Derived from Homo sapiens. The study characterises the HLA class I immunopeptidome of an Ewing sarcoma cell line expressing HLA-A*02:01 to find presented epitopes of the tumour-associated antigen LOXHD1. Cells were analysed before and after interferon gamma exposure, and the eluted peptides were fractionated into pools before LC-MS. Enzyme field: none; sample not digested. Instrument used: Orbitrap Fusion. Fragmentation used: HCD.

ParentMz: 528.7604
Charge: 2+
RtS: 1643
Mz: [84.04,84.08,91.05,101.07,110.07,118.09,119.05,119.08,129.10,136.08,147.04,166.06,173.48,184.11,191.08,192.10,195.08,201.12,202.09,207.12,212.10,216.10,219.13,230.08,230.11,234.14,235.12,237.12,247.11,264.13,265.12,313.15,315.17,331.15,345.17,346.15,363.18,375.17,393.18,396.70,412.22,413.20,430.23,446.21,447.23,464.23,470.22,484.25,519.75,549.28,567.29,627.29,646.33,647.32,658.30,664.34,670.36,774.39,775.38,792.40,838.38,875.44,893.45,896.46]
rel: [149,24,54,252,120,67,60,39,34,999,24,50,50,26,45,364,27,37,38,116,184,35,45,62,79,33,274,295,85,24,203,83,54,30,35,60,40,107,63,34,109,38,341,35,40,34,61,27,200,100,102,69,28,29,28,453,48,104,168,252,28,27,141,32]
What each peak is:
m/z 136.08: Imm-Y
m/z 664.34: y6
m/z 430.23: y4
m/z 237.12: a2
m/z 235.12: internal-PH
m/z 792.40: y7
m/z 101.07: Imm-Q
m/z 265.12: b2
m/z 519.75: parent-18(2+)
m/z 212.10: internal-PN
m/z 775.38: y7-17
m/z 84.04: Imm-Q-17
m/z 893.45: y8
m/z 110.07: Imm-H
m/z 207.12: internal-PH-28
m/z 412.22: y4-18
m/z 375.17: b3-18
m/z 774.39: y7-18
m/z 567.29: y5
m/z 549.28: y5-18
m/z 247.11: b2-18
m/z 313.15: internal-PNT
m/z 230.11: internal-TQ
m/z 627.29: b5
m/z 118.09: y1
m/z 393.18: b3
m/z 470.22: b8(2+)
m/z 315.17: y3-18
m/z 219.13: y2
m/z 447.23: y8(2+)
m/z 363.18: internal-QPH
m/z 413.20: y4-17
m/z 201.12: y2-18
m/z 446.21: internal-PHPN
m/z 216.10: internal-NT
m/z 464.23: internal-TQPH
m/z 396.70: y7(2+)
m/z 647.32: y6-17
m/z 646.33: y6-18
m/z 838.38: b7
m/z 875.44: y8-18
m/z 184.11: internal-PN-28
Leading candidate: YTQPHPNTV
Est. probability: 99%
PTMs: none; Elemental formula: C47H69N13O15; Monoisotopic mass: 1055.5036 Da; Precursor mass error: +2.5 ppm; Intensity explained: 83%; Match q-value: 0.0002; Protein match: Stathmin-3 (STMN3, Q9NZ72); Residues: 26-34; Organism: Homo sapiens; Observed mass: 1055.506 Da; Residues the ladder does not order: P6-N7